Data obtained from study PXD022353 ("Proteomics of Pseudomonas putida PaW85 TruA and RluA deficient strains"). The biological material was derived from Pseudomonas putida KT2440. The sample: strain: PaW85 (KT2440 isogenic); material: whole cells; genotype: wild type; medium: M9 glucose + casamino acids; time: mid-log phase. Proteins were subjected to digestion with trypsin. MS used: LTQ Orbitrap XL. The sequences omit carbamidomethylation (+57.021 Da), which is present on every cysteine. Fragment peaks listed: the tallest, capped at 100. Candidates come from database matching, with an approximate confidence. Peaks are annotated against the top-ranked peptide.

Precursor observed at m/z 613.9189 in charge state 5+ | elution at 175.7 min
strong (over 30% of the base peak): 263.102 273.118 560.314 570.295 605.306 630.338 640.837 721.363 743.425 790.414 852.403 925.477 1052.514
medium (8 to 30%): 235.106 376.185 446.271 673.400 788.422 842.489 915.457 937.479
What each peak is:
internal-NSA	273.118
y4	446.271
y5	560.314
b10-H2O^2+	570.295
y11^2+	640.837
y6	673.400
y7	788.422
y8	925.477
Candidate sequences:
1. EGKYTTVQLHIVAESENQLHDINSALR (0.60)
2. other (0.40)